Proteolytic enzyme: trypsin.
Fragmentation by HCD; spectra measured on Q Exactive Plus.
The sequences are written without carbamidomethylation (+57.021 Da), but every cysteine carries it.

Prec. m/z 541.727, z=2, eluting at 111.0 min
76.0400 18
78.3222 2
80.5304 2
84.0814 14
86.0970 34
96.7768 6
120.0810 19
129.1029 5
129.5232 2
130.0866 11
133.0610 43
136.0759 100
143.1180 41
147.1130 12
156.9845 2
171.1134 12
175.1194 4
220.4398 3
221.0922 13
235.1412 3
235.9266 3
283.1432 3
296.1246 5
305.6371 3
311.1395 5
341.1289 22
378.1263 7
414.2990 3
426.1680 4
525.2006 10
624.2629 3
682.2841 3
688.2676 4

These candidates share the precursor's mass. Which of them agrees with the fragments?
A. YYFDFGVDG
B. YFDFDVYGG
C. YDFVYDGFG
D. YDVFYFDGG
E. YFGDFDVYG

YFDFDVYGG, candidate B.

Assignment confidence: 99%
Interpreted peaks:
* 76.0400 = y1
* 133.0610 = y2
* 296.1246 = y3
* 311.1395 = b2
* 426.1680 = b3
* 688.2676 = b5
* 283.1432 = a2
* 221.0922 = internal YG
* 525.2006 = internal FDFD
* 120.0810 = imm F
* 136.0759 = imm Y